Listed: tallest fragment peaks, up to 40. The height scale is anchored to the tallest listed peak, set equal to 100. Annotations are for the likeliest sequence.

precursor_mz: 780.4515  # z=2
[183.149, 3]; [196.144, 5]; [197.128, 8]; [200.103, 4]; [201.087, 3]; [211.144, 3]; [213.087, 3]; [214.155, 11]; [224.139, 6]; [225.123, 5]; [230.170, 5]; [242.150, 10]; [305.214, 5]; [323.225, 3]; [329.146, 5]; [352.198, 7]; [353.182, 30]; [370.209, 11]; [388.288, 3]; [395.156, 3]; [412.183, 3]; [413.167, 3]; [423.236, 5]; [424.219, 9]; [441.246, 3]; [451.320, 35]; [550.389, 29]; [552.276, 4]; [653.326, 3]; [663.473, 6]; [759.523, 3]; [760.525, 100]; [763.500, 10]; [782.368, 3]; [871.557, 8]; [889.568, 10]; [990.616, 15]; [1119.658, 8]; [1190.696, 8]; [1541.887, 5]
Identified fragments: 451.320 -> y1 +K(+304.21), 550.389 -> y2 +V, 663.473 -> y3 +I, 760.525 -> y4 +P, 889.568 -> y5 +E, 990.616 -> y6 +T, 1119.658 -> y7 +E, 1190.696 -> y8 +A, 242.150 -> b2 +QL, 370.209 -> b3 +Q, 441.246 -> b4 +A, 871.557 -> y5-H2O, 224.139 -> b2-H2O, 225.123 -> b2-NH3, 352.198 -> b3-H2O, 353.182 -> b3-NH3, 423.236 -> b4-H2O, 424.219 -> b4-NH3, 552.276 -> b5-H2O, 653.326 -> b6-H2O, 782.368 -> b7-H2O, 214.155 -> a2, 183.149 -> int. PI-CO, 200.103 -> int. QA, 201.087 -> int. AE, 211.144 -> int. PI, 329.146 -> int. QAE, 305.214 -> whole tag
Candidate: QLQAETEPIVK(+304.21) (99%)
Mods: a TMTpro tag on K11
Elemental formula: C63[13C]7H119N15[15N]2O22
Bonds covered: 9 of 10
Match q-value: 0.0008
Stretches of unproven order: Q1-L2

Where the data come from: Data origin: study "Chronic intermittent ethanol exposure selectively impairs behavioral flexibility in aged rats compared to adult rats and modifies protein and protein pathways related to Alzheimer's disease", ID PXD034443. The sample was obtained from Rattus norvegicus. Experimental condition: material: hippocampus; time: young adult (8 weeks old at start); tmt mix: ethanol gavage and water gavage rats; fraction: 10. Digestion was done with trypsin. Mass spectrometer: Q Exactive HF.